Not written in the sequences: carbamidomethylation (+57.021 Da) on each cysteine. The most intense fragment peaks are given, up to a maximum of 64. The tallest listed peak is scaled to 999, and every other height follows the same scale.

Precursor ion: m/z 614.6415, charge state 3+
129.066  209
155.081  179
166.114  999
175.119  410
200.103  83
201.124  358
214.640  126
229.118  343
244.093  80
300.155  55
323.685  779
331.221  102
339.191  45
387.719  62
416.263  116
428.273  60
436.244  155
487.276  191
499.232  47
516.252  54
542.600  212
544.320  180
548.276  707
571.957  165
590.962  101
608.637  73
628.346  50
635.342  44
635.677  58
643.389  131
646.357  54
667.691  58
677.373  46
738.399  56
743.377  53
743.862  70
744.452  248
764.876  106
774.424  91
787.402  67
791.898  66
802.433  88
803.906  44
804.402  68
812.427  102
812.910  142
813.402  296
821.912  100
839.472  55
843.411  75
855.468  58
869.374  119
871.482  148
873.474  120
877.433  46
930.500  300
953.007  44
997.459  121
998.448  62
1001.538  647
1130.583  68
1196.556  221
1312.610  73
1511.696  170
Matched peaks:
- 175.119: y1 +R
- 331.221: y2 +R
- 166.114: y2++
- 646.357: y5 +LSD
- 323.685: y5++
- 487.276: y8++ +LVD
- 821.912: y14++
- 548.276: y14+++
- 571.957: y15+++ +A
- 590.962: y16+++ +G
- 129.066: b2 +AG
- 200.103: b3 +A
- 869.374: b9
- 1196.556: b12 +LVD
- 1511.696: b15 +LSD
- 516.252: y4-NH3
- 743.377: y6-H2O
- 764.876: y13-NH3++
- 812.910: y14-H2O++
- 813.402: y14-NH3++
- 877.433: y16-NH3++
- 608.637: prec-H2O+++
- 155.081: PG internal
- 201.124: LS internal
- 229.118: DL internal
Best match: AGAPGEDRDLVDLSDRR (90%)
PTMs: none; Formula: C74H124N26O29; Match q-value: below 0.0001; Protein: Arginine biosynthesis bifunctional protein ArgJ (argJ, Q0RFA7); Residues: 336-352; Protein's organism: Frankia alni; Measured neutral mass: 1840.903 Da; Order taken from the database: P4-D9, L10-D12, L13-D15

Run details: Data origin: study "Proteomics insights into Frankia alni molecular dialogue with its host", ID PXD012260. Sampled organism(s): Frankia alni ACN14a. Digestion: trypsin. The instrument was Q Exactive.